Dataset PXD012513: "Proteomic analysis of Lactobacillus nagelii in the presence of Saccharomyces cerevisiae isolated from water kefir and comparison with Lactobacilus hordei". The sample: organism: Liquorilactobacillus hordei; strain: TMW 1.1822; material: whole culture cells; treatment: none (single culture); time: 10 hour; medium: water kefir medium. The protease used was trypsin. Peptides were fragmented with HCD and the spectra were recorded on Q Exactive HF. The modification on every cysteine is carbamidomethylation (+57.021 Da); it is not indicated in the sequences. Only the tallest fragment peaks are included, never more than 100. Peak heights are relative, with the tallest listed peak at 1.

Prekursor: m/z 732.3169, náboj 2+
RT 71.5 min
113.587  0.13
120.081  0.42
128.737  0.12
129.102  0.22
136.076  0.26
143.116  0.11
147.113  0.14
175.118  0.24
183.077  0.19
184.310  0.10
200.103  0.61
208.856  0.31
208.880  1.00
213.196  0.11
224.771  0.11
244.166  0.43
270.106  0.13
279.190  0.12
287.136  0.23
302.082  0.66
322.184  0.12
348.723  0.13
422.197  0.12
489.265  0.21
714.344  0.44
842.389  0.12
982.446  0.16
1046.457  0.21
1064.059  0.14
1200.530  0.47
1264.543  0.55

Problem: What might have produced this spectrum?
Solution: AQSMGM(+15.99)EDYIFR, probability 98%

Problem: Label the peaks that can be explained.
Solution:
200.10	b2
1264.54	y10
1200.53	y10-CH4SO
120.08	immonium F
136.08	immonium Y
175.12	y1
287.14	b3
1046.46	y8
183.08	b2-NH3
270.11	b3-NH3
322.18	y2
842.39	y6